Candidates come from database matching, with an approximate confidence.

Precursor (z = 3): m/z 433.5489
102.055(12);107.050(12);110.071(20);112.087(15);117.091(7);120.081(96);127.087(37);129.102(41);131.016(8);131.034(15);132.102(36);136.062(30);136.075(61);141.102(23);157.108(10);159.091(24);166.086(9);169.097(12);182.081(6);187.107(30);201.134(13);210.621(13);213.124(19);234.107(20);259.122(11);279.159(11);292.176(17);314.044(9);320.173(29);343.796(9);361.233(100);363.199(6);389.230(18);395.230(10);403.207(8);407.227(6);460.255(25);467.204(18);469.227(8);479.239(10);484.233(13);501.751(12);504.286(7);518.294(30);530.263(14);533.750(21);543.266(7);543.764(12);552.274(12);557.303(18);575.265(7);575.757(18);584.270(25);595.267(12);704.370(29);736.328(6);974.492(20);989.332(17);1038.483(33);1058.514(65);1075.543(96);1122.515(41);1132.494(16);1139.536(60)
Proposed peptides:
  RYM(+15.99)QWRETI	firm, 99%
Modifications: oxidation on M3
Calculated monoisotopic mass: 1297.6237 Da
Matched intensity: 27%
Backbone bonds with an ion: 7 of 8
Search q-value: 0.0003
Precursor neutral mass: 1297.625 Da
Order taken from the database: R1-Y2
Fragment assignments: 102.055 = imm E, 112.087 = imm R-NH3, 132.102 = y1, 136.075 = imm Y, 159.091 = imm W, 234.107 = b3++, 292.176 = a2, 320.173 = b2, 403.207 = b3-CH4SO, 467.204 = b3, 469.227 = b6++, 518.294 = y4, 533.750 = b7++, 575.265 = b8-H2O++, 575.757 = b8-NH3++, 584.270 = b8++, 595.267 = b4, 704.370 = y5

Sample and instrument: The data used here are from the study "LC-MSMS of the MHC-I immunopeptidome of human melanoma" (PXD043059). Source organism: Homo sapiens. The sample: extract: MHC class I immunoprecipitated peptides. The peptides were analyzed without enzymatic digestion. Spectra from orbitrap.